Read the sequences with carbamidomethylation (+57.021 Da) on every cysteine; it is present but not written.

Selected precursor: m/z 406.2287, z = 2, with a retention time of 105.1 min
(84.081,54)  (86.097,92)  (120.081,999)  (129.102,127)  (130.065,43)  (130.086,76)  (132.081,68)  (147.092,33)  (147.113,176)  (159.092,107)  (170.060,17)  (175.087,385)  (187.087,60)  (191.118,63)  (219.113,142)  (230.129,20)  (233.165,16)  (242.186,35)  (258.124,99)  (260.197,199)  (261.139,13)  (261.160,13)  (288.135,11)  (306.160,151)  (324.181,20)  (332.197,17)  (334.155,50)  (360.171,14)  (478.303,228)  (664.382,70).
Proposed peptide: AHPVM[Oxidation]LK
How sure: 90%
Also possible: n/a
Modified residues: oxidation on M5 | Molecular formula: C36H62N10O9S | Calculated mass: 810.4422 Da | Share of listed intensity explained: 27% | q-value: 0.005 | Protein match: General transcription factor IIH subunit 4 (gtf2h4, A0A8C4HTU3) | Taxon: Dicentrarchus labrax | Neutral mass: 810.443 Da | Order not shown by the fragments: A1-P3, V4-M5
Peak assignments: {"147.11": "y1+", "260.20": "y2+", "306.16": "b3+", "129.10": "y1-H2O+", "130.09": "y1-NH3+", "242.19": "y2-H2O+", "84.08": "K-NH3 immonium", "86.10": "L/I immonium"}

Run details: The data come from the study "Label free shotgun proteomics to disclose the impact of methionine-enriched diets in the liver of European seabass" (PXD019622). The sample analysed here came from Dicentrarchus labrax. Recorded for this sample: material: liver; time: 85 days of feeding. Proteins were proteolysed with trypsin. Mass spectrometer used: Q Exactive.